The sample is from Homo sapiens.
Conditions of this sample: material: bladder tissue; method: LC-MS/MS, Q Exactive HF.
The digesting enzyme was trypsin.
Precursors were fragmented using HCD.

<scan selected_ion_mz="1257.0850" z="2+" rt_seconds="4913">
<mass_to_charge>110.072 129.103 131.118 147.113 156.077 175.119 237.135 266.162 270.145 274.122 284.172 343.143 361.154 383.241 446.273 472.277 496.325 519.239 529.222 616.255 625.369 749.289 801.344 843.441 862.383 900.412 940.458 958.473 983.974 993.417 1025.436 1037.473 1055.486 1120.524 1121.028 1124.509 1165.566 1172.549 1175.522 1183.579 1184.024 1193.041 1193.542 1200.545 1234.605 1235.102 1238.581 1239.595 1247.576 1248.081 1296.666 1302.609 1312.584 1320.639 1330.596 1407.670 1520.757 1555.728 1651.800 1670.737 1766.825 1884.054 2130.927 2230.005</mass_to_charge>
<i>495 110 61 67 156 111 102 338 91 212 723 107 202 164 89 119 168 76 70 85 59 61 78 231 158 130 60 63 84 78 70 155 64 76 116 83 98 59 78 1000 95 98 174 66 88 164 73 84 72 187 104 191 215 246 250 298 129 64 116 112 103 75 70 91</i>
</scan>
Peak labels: y1 +K at 147.113 | y2 +H at 284.172 | y3 +V at 383.241 | y4 +L at 496.325 | y5 +E at 625.369 | y7 +SM at 843.441 | y8 +D at 958.473 | y10 +PQ at 1183.579 | y11 +H at 1320.639 | y12 +S at 1407.670 | y13 +L at 1520.757 | y14 +M at 1651.800 | y15 +D at 1766.825 | y16^2+ +L at 940.458 | y17^2+ +S at 983.974 | y19^2+ +SW at 1120.524 | y20^2+ +C(cam) at 1200.545 | b2 +IC(cam) at 274.122 | b3 +S at 361.154 | b7 at 862.383 | b8 +M at 993.417 | b10 +LS at 1193.542 | b11 +H at 1330.596 | b14 +PQD at 1670.737 | b18 at 2130.927 | b19 +V at 2230.005 | b20^2+ +H at 1184.024 | y1-18 at 129.103 | y2-18 at 266.162 | y10-18 at 1165.566 | b3-18 at 343.143 | b4-18 at 529.222 | b5-18 at 616.255 | b10-18 at 1175.522 | b11-18 at 1312.584 | parent-18^2+ at 1248.081 | VH internal at 237.135 | imm. H at 110.072 | y19^2+ 13C at 1121.028
Sequence: IC(cam)SWSLDMLSHPQDSMELVHK [99%]
Calculated mass: 2512.1549 Da; Precursor mass error: +0.2 ppm; Intensity explained: 75%; Bond coverage: 18 of 20; Source protein: Cytoplasmic dynein 1 intermediate chain 2 (DYNC1I2, Q13409); Location: 407-427; Precursor neutral mass: 2512.155 Da; Order taken from the database: P12-Q13, S15-M16